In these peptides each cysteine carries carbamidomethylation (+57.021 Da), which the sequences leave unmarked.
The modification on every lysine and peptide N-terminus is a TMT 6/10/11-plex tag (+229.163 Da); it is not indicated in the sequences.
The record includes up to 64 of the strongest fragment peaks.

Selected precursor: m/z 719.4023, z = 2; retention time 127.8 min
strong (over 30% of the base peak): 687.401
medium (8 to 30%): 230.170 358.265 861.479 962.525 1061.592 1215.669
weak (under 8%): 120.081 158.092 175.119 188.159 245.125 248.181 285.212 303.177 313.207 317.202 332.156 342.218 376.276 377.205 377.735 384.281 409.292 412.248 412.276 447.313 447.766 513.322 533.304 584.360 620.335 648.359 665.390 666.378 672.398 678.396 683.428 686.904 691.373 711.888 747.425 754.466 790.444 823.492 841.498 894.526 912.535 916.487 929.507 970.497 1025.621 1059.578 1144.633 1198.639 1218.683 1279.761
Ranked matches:
  M(ox)VTAVASALSSR, probability 99%
Formula: C57[13C]4H109N16[15N]O20S | Calculated mass: 1436.7860 Da | Backbone bonds with an ion: 8 of 11 | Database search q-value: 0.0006 | From protein: Hemoglobin subunit gamma-1 (HBG1, P69891) | Protein positions: 134-145 | Species: Homo sapiens | Measured neutral mass: 1436.790 Da
Identified fragments:
158.092  y(1)-NH3+
175.119  y(1)+
230.170  intact tag
245.125  y(2)-NH3+
332.156  y(3)-NH3+
377.205  b(1)+
412.276  b(2)-CH4SO+
513.322  b(3)-CH4SO+
533.304  y(5)+
584.360  b(4)-CH4SO+
620.335  y(6)+
648.359  b(4)+
683.428  b(5)-CH4SO+
687.401  precursor-CH4SO++
691.373  y(7)+
747.425  b(5)+
754.466  b(6)-CH4SO+
790.444  y(8)+
841.498  b(7)-CH4SO+
861.479  y(9)+
912.535  b(8)-CH4SO+
962.525  y(10)+
1025.621  b(9)-CH4SO+
1061.592  y(11)+

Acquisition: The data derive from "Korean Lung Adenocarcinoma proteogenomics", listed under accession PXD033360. Taxonomy: Homo sapiens. Conditions of this sample: material: lung tissue; clinical group: never-smoker lung adenocarcinoma without EGFR or ALK alteration; extract: tryptic peptides, high-pH reversed-phase fraction, global proteome; fraction: 7. Cleavage enzyme: trypsin. Acquisition: HCD on Q Exactive.